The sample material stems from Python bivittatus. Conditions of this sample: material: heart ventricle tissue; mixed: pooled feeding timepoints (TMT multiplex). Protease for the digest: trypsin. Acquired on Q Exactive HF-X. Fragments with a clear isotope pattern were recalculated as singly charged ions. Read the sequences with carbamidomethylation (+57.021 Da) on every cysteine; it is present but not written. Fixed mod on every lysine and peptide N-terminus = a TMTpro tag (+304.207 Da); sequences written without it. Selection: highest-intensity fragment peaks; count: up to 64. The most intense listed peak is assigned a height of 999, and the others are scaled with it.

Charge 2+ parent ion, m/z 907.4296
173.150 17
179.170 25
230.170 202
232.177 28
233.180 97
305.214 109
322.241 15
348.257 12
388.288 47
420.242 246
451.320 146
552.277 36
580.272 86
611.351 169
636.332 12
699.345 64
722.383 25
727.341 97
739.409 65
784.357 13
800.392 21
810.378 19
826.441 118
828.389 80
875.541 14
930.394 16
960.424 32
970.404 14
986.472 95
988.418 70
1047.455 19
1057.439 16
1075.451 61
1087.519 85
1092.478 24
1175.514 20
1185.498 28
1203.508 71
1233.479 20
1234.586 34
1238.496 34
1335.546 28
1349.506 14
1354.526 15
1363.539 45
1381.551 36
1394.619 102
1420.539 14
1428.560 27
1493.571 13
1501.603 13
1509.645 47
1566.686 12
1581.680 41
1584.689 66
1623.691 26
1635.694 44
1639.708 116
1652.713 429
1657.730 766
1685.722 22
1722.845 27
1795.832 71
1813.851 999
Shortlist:
1. DCFTCSQCK (prob. 0.99)
Modifications: only the fixed ones
Theoretical neutral mass: 1812.8454 Da
Mass error: -0.4 ppm
Explained intensity: 56%
Backbone bonds with an ion: 8 of 8
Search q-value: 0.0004
Protein's organism: Python bivittatus
Stretches of unproven order: none
Matched peaks: 451.320 y1 +K | 611.351 y2 +C | 739.409 y3 +Q | 826.441 y4 +S | 986.472 y5 +C | 1087.519 y6 +T | 1234.586 y7 +F | 1394.619 y8 +C | 420.242 b1 +D | 580.272 b2 +C | 727.341 b3 +F | 828.389 b4 +T | 988.418 b5 +C | 1075.451 b6 +S | 1203.508 b7 +Q | 1363.539 b8 +C | 722.383 y3-17 | 810.378 b4-18 | 970.404 b5-18 | 1057.439 b6-18 | 1185.498 b7-18 | 552.277 a2 | 699.345 a3 | 800.392 a4 | 960.424 a5 | 1047.455 a6 | 1175.514 a7 | 1335.546 a8 | 1813.851 precursor | 305.214 intact tag